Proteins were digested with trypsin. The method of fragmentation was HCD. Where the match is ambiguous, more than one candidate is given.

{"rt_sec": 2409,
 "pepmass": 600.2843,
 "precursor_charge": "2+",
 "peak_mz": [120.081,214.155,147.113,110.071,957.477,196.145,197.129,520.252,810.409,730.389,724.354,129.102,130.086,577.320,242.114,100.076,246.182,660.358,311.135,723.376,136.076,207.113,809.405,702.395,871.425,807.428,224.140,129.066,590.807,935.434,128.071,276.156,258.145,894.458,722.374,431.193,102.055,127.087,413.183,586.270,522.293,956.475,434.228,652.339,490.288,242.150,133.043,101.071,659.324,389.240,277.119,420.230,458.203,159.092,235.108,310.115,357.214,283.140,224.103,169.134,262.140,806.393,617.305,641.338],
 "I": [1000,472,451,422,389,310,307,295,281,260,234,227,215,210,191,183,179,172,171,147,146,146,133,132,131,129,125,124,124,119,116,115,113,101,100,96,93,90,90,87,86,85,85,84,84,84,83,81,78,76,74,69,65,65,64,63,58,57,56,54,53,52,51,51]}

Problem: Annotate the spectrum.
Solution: y1 = 147.113 | y2 = 276.156 | y3 = 389.240 | y4 = 490.288 | y5 = 577.320 | y6 = 724.354 | y7 = 871.425 | b1 = 128.071 | b2 = 242.114 | y1-H2O = 129.102 | y1-NH3 = 130.086 | y2-H2O = 258.145 | y6-CH4SO = 660.358 | y7-CH4SO = 807.428 | y8-CH4SO = 894.458 | b2-H2O = 224.103 | b3-H2O = 311.135 | b4-H2O = 458.203 | a1 = 100.076 | imm E = 102.055 | imm F = 120.081

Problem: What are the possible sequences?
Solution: (fo)-VNSFM(ox)STLEK
Match confidence: 90%
Other contenders: none close